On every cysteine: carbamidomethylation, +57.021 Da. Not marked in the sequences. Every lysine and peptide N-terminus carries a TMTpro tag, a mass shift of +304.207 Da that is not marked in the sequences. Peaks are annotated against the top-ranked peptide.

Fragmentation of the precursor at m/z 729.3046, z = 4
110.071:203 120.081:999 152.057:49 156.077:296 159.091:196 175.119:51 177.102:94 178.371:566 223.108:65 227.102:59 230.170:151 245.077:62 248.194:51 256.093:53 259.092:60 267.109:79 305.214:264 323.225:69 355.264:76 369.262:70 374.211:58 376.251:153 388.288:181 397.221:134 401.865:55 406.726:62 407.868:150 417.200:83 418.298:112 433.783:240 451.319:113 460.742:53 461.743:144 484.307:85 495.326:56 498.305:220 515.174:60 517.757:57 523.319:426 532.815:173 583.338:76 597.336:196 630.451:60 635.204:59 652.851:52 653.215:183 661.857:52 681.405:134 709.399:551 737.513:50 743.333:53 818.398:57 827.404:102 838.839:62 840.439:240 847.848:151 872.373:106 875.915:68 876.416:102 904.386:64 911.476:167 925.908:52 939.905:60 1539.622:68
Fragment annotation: y1 = 156.077 | y4 = 515.174 | b1 = 376.251 | b2 = 523.319 | b3 = 709.399 | b4 = 840.439 | b5 = 911.476 | b12^2 = 827.404 | y2-H2O = 267.109 | b12-H2O^2 = 818.398 | a2 = 495.326 | a3 = 681.405 | internal DE = 245.077 | imm H = 110.071 | imm F = 120.081 | imm W = 159.091 | tag ion = 305.214
Hits:
#1 AFWMAIGGDRDEIEGLS(+79.97)S(+79.97)DDEH, probability 0.90
Modifications: phosphorylation on S17 and phosphorylation on S18 | Calculated monoisotopic mass: 2913.1890 Da | Backbone bonds with an ion: 8 of 21 | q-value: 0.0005 | Protein match: Alpha- and gamma-adaptin-binding protein p34 (Aagab, Q8R2R3) | Residues: 295-316 | Organism: Mus musculus

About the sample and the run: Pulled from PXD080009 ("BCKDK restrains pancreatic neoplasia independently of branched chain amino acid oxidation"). Organism: Mus musculus. Conditions of this sample: material: pancreas tissue; extract: phosphopeptide enrichment (Fe-NTA). The protein sample was treated with trypsin for digestion. The instrument in this experiment was Orbitrap Fusion Lumos; ions were fragmented by HCD.